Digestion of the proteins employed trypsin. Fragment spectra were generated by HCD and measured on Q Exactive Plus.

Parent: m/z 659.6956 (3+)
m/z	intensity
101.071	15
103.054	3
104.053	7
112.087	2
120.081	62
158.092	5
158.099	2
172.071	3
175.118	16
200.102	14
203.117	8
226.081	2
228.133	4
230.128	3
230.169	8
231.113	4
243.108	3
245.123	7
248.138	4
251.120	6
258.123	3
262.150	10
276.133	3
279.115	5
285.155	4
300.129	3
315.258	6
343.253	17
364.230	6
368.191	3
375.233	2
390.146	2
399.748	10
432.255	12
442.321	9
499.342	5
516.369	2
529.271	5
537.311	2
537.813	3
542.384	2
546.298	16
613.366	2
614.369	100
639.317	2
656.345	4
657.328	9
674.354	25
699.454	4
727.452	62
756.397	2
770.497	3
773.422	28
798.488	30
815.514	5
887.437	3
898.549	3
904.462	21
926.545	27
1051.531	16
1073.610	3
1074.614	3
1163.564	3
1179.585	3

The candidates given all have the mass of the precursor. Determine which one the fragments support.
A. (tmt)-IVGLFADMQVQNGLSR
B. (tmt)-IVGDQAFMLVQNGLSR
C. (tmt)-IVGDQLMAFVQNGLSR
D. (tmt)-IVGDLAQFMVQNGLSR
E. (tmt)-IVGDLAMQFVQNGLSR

Result: D, (tmt)-IVGDLAQFMVQNGLSR. Matched b and y ions by option: 10 for A, 11 for B, 11 for C, 18 for D and 14 for E.

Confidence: near certain
Peaks accounted for: 101.071 = imm(Q), 104.053 = imm(M), 112.087 = imm(R-17), 120.081 = imm(F), 158.092 = y1-17, 172.071 = NG internal, 175.118 = y1, 200.102 = AQ internal, 228.133 = VQ internal, 230.169 = intact tag, 231.113 = MV internal, 243.108 = QN internal, 245.123 = y2-17, 248.138 = QF-28 internal, 251.120 = FM-28 internal, 262.150 = y2, 276.133 = QF internal, 279.115 = FM internal, 285.155 = NGL internal, 300.129 = QNG internal, 315.258 = a1, 343.253 = b1, 375.233 = y3, 432.255 = y4, 442.321 = b2, 499.342 = b3, 529.271 = y5-17, 546.298 = y5, 614.369 = b4, 656.345 = y6-18, 657.328 = y6-17, 674.354 = y6, 699.454 = a5, 727.452 = b5, 756.397 = y7-17, 770.497 = a6, 773.422 = y7, 798.488 = b6, 887.437 = y8-17, 898.549 = a7, 904.462 = y8, 926.545 = b7, 1051.531 = y9, 1073.610 = b8, 1074.614 = b8 iso1, 1179.585 = y10